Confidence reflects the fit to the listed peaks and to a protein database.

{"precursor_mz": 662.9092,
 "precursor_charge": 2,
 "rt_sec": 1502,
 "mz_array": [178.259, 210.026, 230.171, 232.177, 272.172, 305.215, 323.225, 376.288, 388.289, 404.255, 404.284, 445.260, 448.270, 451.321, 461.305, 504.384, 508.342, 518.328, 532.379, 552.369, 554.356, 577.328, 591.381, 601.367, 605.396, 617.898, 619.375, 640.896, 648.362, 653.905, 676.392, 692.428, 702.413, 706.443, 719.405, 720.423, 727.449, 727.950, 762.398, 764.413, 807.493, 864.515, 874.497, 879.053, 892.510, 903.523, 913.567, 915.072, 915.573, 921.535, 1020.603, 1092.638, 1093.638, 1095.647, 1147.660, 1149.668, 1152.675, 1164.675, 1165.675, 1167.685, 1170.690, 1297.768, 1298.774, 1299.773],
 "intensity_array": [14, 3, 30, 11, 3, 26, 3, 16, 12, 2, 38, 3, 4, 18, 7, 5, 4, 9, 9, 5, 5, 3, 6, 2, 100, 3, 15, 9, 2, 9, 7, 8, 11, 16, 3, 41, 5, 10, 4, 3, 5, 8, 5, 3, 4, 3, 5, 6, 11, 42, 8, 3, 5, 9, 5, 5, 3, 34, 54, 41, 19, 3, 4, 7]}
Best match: [TMTpro]-VGGTTPGK[TMTpro]
How sure: 0.99
Modified residues: a TMTpro tag on the N-terminus and a TMTpro tag on K8; Calculated mass: 1323.8007 Da; Mass error: +2.3 ppm; Explained intensity: 50%; Bond coverage: 7 of 7; Taxon: Mus musculus; Residues whose order the peaks leave open: none
Ions assigned:
305.215	cleaved tag
376.288	a1
404.284	b1
451.321	y1
461.305	b2
508.342	y2
518.328	b3
591.381	a4
601.367	b4-18
605.396	y3
619.375	b4
653.905	precursor-18^2
692.428	a5
702.413	b5-18
706.443	y4
720.423	b5
807.493	y5
864.515	y6
874.497	b7
903.523	y7-18
921.535	y7

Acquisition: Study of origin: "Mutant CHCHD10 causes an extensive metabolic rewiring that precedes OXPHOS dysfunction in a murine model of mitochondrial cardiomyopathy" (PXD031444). Species sampled: Mus musculus. Experimental condition: material: heart. Proteins were digested with trypsin. Mass spectrometer Orbitrap Fusion Lumos, fragmentation HCD.